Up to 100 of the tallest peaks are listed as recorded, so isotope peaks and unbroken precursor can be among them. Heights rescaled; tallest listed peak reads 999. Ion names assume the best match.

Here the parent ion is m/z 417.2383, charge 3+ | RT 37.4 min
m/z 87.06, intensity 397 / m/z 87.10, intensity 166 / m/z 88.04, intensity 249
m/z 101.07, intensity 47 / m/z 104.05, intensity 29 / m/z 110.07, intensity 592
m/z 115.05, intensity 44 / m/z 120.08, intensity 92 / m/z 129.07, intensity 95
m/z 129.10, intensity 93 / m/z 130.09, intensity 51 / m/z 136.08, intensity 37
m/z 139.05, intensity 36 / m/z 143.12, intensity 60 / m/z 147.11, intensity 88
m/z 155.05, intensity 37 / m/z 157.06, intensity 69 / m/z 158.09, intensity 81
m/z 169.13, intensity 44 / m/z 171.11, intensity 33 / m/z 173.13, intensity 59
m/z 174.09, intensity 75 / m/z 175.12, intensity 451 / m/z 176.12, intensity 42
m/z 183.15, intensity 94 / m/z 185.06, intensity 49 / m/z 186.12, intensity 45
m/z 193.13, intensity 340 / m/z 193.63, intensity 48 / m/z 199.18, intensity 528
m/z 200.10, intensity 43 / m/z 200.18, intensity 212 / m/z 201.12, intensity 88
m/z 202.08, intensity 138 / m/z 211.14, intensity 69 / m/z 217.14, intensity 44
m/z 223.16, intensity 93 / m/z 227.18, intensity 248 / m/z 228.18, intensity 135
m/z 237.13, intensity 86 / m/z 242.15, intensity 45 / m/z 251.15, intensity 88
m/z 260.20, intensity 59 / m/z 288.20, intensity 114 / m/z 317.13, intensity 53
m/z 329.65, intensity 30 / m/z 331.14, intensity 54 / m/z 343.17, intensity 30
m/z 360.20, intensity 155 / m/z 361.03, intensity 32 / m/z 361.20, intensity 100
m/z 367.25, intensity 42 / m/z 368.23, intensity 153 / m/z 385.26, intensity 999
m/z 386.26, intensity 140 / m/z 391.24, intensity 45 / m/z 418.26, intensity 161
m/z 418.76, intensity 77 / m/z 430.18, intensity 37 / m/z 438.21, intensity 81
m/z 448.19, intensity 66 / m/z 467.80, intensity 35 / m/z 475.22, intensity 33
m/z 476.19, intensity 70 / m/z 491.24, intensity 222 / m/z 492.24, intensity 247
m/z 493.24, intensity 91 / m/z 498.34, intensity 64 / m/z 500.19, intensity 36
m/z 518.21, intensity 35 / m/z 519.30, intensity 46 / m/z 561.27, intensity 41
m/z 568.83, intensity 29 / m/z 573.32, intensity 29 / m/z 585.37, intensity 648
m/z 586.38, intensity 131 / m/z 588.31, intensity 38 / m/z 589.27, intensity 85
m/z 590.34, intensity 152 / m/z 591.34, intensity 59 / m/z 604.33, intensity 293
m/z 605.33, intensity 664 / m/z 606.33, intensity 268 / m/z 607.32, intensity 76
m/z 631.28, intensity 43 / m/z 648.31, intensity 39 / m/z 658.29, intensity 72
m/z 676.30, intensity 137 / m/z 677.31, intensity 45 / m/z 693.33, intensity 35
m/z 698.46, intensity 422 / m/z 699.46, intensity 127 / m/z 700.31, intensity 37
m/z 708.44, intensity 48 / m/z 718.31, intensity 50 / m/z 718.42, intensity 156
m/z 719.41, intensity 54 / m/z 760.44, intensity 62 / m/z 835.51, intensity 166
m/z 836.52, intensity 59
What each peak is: {"175.12": "y1 +R", "288.20": "y2 +I", "385.26": "y3 +P", "193.13": "y3++", "498.34": "y4 +I", "585.37": "y5 +S", "698.46": "y6 +I", "835.51": "y7 +H", "467.80": "y8++ +V", "202.08": "b2 +NS", "158.09": "y1-NH3", "367.25": "y3-H2O", "368.23": "y3-NH3", "185.06": "b2-NH3", "648.31": "b6-NH3", "87.06": "a1", "174.09": "a2", "173.13": "int(IS-CO)", "183.15": "int(IP-CO)", "201.12": "int(IS)", "211.14": "int(IP)", "223.16": "int(HI-CO)", "237.13": "int(VH)", "251.15": "int(HI)", "438.21": "int(SNVH)", "110.07": "immonium H", "176.12": "y1 M+1", "193.63": "y3++ M+1", "386.26": "y3 M+1", "586.38": "y5 M+1", "699.46": "y6 M+1", "836.52": "y7 M+1"}
Top candidate: NSNVHISIPIR, 0.99
Chemical formula: C54H92N18O16
Explained intensity: 47%
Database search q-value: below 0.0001
Source protein: N-acetyltransferase domain-containing protein (FUG_LOCUS431455, A0A2H3H0G8)
Residues the ladder does not order: N1-S2
Probable second peptide in the scan: AGLAQMLK, charge 2, m/z 416.24; its peaks: b2 129.07, y1 147.11, b3 242.15, y2 260.20, y3 391.24, y4 519.30, y5 590.34, y7 760.44

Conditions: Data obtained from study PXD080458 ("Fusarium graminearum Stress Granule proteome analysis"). The sample analysed here came from Fusarium graminearum. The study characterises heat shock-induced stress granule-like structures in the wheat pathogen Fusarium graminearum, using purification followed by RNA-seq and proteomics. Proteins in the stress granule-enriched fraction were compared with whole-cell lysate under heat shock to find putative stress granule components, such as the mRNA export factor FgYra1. Sample details: extract: stress granule-enriched fraction. Protease: trypsin. Acquired on Q Exactive.